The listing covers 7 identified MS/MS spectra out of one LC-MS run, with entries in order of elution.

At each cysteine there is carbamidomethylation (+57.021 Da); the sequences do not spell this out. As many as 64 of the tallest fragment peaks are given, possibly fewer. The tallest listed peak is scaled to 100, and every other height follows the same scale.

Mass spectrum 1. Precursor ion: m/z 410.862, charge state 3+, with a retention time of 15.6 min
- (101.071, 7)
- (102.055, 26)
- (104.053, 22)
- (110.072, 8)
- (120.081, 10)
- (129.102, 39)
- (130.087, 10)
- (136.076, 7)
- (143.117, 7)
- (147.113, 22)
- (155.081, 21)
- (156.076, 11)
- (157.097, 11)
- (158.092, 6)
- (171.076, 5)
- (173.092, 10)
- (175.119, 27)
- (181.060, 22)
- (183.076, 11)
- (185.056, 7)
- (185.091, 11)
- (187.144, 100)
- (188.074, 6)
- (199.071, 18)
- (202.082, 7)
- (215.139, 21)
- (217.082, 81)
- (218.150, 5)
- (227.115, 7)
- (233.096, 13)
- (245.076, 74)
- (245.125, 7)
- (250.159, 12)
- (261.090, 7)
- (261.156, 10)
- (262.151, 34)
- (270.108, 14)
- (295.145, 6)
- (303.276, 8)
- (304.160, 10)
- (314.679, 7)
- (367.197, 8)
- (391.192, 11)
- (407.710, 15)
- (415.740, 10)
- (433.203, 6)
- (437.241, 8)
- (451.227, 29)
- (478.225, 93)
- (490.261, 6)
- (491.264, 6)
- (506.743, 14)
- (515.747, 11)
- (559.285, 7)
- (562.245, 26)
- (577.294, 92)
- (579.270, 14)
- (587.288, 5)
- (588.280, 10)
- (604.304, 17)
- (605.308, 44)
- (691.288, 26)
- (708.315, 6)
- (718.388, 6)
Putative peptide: EAESGEEPARR (prob. 90%)
Chemical formula: C48H79N17O21
Marked peaks: y1 175.119 | y4 2+ 250.159 | y5 2+ 314.679 | y7 2+ 407.710 | y8 2+ 451.227 | y9 2+ 515.747 | y1-NH3 158.092 | y9-H2O 2+ 506.743 | b2-H2O 183.076 | a1 102.055 | a2 173.092

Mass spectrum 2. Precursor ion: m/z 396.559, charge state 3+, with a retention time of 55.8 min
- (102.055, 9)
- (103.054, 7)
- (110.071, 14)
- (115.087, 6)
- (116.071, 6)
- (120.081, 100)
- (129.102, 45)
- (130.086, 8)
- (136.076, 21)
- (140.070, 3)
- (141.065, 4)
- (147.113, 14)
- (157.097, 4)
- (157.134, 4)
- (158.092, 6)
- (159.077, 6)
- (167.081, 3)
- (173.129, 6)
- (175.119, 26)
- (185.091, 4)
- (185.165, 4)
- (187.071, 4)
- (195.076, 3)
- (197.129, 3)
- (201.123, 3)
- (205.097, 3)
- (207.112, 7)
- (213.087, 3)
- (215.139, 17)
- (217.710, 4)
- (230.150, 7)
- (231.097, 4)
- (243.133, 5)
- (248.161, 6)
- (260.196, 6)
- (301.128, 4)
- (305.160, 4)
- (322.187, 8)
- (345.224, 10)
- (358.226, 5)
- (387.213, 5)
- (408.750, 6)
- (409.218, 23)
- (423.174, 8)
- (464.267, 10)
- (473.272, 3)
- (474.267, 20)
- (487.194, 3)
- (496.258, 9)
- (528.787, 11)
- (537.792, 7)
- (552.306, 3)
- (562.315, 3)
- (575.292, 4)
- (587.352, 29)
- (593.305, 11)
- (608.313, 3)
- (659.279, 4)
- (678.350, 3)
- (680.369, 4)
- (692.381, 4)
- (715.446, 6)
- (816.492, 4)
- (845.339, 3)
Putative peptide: LEETKLEAVR (prob. 99%)
Chemical formula: C51H90N14O18
Marked peaks: y1 175.119 | y3 345.224 | y4 474.267 | y5 587.352 | y6 715.446 | y6 2+ 358.226 | y7 816.492 | y7 2+ 408.750 | y8 2+ 473.272 | y9 2+ 537.792 | b2 243.133 | y1-NH3 158.092 | y8-H2O 2+ 464.267 | y9-H2O 2+ 528.787 | a2 215.139 | imm(E) 102.055

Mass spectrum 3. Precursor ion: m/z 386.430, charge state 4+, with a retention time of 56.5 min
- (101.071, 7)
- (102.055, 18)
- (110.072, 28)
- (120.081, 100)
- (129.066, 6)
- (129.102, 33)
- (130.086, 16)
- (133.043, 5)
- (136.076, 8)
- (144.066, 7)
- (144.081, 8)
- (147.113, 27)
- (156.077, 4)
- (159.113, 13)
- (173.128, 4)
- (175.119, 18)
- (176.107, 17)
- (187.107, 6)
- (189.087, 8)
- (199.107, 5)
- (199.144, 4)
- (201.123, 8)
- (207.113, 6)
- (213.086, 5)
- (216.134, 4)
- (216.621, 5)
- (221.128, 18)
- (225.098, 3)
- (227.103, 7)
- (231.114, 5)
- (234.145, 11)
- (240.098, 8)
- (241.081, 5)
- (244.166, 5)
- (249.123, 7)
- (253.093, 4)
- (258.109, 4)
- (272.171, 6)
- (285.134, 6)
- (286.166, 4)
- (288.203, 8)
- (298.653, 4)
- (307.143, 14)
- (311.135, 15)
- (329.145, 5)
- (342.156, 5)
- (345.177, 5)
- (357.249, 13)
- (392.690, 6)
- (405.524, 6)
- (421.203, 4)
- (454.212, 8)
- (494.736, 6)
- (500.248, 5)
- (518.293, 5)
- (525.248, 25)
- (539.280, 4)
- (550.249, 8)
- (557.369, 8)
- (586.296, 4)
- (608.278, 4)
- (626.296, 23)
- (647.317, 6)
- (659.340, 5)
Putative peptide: QEAPEFGHFHESK (prob. 99%)
Chemical formula: C69H95N19O22
Marked peaks: y1 147.113 | y2 234.145 | y4 500.248 | y5 647.317 | y6 2+ 392.690 | y7 2+ 421.203 | y8 2+ 494.736 | y10 3+ 405.524 | b2 258.109 | b3 329.145 | y1-H2O 129.102 | y1-NH3 130.086 | y2-H2O 216.134 | y3-H2O 345.177 | y9-H2O 2+ 550.249 | b2-H2O 240.098 | b2-NH3 241.081 | b3-H2O 311.135 | a1 101.071 | internal PE-CO 199.107 | internal PE 227.103 | internal HF 285.134 | internal FGH 342.156 | imm(E) 102.055 | imm(H) 110.072 | imm(F) 120.081

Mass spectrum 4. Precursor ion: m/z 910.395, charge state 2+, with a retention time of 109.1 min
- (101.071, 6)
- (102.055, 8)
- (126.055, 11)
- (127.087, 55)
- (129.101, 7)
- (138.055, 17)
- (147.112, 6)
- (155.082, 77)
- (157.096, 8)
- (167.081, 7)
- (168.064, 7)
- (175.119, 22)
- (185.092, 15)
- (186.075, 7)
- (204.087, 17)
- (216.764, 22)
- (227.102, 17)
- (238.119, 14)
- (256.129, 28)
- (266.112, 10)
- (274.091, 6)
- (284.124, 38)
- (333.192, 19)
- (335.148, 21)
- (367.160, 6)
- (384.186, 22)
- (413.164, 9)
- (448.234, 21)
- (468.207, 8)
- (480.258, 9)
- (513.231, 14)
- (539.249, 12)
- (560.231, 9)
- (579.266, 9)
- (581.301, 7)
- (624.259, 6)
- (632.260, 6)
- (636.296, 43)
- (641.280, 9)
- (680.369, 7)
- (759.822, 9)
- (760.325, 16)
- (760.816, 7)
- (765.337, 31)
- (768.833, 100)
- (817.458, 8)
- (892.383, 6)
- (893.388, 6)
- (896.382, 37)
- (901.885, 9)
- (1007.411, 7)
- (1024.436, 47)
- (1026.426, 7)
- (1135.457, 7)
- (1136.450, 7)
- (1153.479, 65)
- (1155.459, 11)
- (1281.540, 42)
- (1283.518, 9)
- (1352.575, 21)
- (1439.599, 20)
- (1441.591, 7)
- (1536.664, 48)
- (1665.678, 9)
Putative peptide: GPEPSAQEQMEGMLCR (prob. 99%)
Chemical formula: C72H118N22O27S3
Marked peaks: y1 175.119 | y2 335.148 | y3 448.234 | y4 579.266 | y5 636.296 | y6 765.337 | y7 896.382 | y8 1024.436 | y9 1153.479 | y10 1281.540 | y10 2+ 641.280 | y11 1352.575 | y12 1439.599 | y13 1536.664 | y13 2+ 768.833 | b2 155.082 | b3 284.124 | b5 468.207 | b6 539.249 | y8-NH3 1007.411 | y9-H2O 1135.457 | y9-NH3 1136.450 | y10-H2O 2+ 632.260 | y13-H2O 2+ 759.822 | y13-NH3 2+ 760.325 | b3-H2O 266.112 | a2 127.087 | a3 256.129 | parent-NH3 2+ 901.885 | internal PS-CO 157.096 | internal PS-H2O 167.081 | internal PS 185.092 | internal PE 227.102 | internal PSAQ 384.186 | internal PSAQE 513.231 | imm(Q) 101.071 | imm(E) 102.055

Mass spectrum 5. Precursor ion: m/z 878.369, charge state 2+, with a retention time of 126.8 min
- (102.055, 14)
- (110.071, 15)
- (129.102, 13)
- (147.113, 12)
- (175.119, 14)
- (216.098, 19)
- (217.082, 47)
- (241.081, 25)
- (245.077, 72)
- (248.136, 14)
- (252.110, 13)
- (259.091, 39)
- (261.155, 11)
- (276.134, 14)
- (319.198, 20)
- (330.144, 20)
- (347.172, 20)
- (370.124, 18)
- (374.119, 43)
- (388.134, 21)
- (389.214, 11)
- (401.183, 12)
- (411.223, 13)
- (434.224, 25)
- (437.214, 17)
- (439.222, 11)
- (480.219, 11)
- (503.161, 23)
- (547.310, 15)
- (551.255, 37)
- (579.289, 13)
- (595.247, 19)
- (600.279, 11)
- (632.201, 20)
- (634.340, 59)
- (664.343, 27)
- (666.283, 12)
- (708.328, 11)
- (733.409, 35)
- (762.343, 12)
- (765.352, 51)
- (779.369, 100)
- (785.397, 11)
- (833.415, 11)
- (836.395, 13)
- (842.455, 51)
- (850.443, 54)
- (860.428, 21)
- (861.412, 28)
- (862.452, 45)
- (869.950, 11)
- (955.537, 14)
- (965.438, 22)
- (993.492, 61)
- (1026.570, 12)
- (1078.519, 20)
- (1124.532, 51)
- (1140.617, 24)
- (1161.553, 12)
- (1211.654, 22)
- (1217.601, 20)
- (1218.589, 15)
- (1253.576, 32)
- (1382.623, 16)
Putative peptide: DEEEEMMEVSLDATK (prob. 99%)
Chemical formula: C70H114N16O32S2
Marked peaks: y1 147.113 | y3 319.198 | y4 434.224 | y5 547.310 | y6 634.340 | y7 733.409 | y8 862.452 | y9 993.492 | y10 1124.532 | y11 1253.576 | y12 1382.623 | b2 245.077 | b3 374.119 | b4 503.161 | b5 632.201 | y1-H2O 129.102 | a2 217.082 | internal EEE-H2O 370.124 | internal EEE 388.134 | imm(E) 102.055
Probable second peptide in the scan: QFAAQANAIGPWIQNK, charge 2, m/z 878.96; its peaks: y2 261.155 | b2 276.134 | b3 347.172 | y3 389.214 | y7 842.455 | y8 955.537 | y9 1026.570 | y10 1140.617 | y11 1211.654

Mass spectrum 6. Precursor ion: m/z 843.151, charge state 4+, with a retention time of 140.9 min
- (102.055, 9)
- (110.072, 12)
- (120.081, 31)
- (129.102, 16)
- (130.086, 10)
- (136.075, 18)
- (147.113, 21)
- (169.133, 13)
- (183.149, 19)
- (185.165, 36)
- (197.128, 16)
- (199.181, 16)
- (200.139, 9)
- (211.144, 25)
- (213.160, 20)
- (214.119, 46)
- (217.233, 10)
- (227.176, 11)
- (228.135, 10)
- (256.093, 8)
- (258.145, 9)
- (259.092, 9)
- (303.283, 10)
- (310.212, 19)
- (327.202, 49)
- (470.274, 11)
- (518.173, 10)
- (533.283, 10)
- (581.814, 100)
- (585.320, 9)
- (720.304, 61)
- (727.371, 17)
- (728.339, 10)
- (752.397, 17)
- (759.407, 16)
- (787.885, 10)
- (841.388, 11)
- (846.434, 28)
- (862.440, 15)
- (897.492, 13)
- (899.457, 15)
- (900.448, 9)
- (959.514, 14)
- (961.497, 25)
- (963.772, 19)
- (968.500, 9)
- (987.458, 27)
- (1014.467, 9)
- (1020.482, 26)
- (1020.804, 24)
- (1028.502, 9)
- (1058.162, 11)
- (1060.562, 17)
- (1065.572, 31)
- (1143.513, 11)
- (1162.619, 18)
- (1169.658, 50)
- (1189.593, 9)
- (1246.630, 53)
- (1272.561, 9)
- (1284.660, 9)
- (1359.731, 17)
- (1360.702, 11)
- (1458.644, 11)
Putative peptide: LVGEEEAGFGECDKFFYAGTPPAGLAADSHVK (prob. 90%)
Chemical formula: C151H221N37O49S
Marked peaks: y1 147.113 | y4 470.274 | y7 727.371 | y9 897.492 | y10 968.500 | y11 1065.572 | y11 2+ 533.283 | y12 1162.619 | y12 2+ 581.814 | b2 213.160 | b7 728.339 | y1-H2O 129.102 | y1-NH3 130.086 | y13-NH3 1246.630 | a2 185.165 | imm(E) 102.055 | imm(H) 110.072 | imm(F) 120.081 | imm(Y) 136.075

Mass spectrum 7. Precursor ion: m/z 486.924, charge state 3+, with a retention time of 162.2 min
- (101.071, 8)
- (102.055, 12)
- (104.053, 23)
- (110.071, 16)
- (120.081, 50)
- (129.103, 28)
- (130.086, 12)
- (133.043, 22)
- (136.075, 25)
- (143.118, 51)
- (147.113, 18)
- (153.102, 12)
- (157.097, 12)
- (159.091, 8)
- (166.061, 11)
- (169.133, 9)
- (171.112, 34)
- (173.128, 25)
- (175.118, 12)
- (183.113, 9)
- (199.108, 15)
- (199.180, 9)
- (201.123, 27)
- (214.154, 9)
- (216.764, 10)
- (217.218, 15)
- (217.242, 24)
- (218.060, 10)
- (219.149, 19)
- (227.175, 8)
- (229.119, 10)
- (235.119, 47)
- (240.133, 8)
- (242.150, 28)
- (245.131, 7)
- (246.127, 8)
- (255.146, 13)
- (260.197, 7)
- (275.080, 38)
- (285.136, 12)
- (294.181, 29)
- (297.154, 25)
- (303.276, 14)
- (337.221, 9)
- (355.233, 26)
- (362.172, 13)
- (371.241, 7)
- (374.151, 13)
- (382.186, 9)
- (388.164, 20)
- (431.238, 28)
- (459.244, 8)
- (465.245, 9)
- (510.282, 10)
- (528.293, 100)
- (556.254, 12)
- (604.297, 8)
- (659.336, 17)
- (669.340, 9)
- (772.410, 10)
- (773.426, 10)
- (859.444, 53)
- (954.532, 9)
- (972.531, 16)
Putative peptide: VGGCLLSLMPHFK (prob. 99%)
Chemical formula: C66H107N17O16S2
Marked peaks: y1 147.113 | y2 294.181 | y3 431.238 | y4 528.293 | y5 659.336 | y6 772.410 | y7 859.444 | y8 972.531 | b2 157.097 | b4 374.151 | y1-NH3 130.086 | y4-H2O 510.282 | y8-H2O 954.532 | b7-H2O 669.340 | a2 129.103 | internal GGC 275.080 | internal PHF 382.186 | internal GGCL 388.164 | imm(M) 104.053 | imm(H) 110.071 | imm(F) 120.081 | imm(C(cam)) 133.043

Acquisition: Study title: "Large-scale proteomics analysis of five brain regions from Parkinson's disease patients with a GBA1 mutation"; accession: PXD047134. The sample is from Homo sapiens. Non-targeted proteomics of post-mortem brain tissue from Parkinson's disease patients with a GBA1 mutation, idiopathic Parkinson's disease patients and matched controls. The study asks how protein levels and pathways differ between these groups across five brain regions. Recorded for this sample: material: brain tissue; clinical group: idiopathic Parkinson's disease. The protein sample was treated with trypsin for digestion. Recorded with HCD fragmentation (instrument: Q Exactive HF).